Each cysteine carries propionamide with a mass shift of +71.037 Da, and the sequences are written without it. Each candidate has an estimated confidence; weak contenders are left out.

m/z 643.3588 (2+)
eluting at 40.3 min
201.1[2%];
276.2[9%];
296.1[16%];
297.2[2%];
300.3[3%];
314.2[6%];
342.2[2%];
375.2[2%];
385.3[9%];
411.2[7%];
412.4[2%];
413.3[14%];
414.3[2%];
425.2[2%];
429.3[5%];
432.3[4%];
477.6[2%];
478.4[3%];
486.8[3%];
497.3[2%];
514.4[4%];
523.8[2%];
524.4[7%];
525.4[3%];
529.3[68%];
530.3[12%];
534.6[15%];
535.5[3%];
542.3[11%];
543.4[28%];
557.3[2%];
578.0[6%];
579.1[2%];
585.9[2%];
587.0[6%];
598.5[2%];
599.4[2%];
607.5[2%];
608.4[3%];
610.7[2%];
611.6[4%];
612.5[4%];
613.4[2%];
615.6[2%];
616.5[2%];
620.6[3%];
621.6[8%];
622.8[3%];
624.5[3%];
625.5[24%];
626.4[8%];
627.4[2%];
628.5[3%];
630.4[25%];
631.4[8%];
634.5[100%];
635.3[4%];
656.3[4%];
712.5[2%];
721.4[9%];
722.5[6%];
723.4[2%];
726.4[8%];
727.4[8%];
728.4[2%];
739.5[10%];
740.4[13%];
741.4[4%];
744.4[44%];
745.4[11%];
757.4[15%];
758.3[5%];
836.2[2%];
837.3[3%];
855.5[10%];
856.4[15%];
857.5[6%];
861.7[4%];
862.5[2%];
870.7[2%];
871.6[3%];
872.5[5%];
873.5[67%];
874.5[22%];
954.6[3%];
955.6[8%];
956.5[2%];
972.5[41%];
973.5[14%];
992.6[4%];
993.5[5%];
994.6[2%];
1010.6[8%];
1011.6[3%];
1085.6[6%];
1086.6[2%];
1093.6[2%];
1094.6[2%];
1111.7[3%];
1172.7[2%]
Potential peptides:
1) ISIVENTPGVTR (99%)
Calculated mass: 1284.7038 Da
Mass error: -0.6 ppm
Intensity explained: 80%
Bonds covered: 11 of 11
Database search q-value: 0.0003
Source protein: GTPase Der (der, Q182W6)
Organism: Clostridioides difficile
Precursor neutral mass: 1284.703 Da
Order not fixed by the main ion series: none
Peak annotations: b2 (201.1), y2 (276.2), b3-H2O (296.1), b3 (314.2), y3 (375.2), a4 (385.3), b4 (413.3), y4 (432.3), y9++ (486.8), a5 (514.4), b5-H2O (524.4), b5-H2O M+1 (525.4), y5 (529.3), y5 M+1 (530.3), y10-H2O++ (534.6), b5 (542.3), y10++ (543.4), y6 (630.4), y6 M+1 (631.4), precursor-H2O++ (634.5), b6 (656.3), y7-H2O (726.4), y7-NH3 (727.4), y7-NH3 M+1 (728.4), b7-H2O (739.5), b7-NH3 (740.4), b7-NH3 M+1 (741.4), y7 (744.4), y7 M+1 (745.4), b7 (757.4), b7 M+1 (758.3), y8-H2O (855.5), y8-NH3 (856.4), y8-NH3 M+1 (857.5), y8 (873.5), y8 M+1 (874.5), y9-H2O (954.6), y9-NH3 (955.6), y9-NH3 M+1 (956.5), y9 (972.5), y9 M+1 (973.5), b10-H2O (992.6), b10-NH3 (993.5), b10-NH3 M+1 (994.6), b10 (1010.6), b10 M+1 (1011.6), y10 (1085.6), y10 M+1 (1086.6), b11-H2O (1093.6), b11-NH3 (1094.6), b11 (1111.7), y11 (1172.7)

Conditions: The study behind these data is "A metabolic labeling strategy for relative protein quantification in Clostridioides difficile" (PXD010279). Sample source (organism): Clostridioides difficile 630. Sample conditions: strain: 630Δerm; material: cells; extract: cytosolic protein fraction; medium: brain heart infusion (BHI) complex medium; time: late exponential phase; internal standard: 15N-labelled cells grown on 15N-CDCM. Protein digestion was performed with trypsin. Fragment spectra were generated by CID and measured on LTQ Orbitrap Velos. Fragment masses are of low resolution, good to about 0.5 m/z.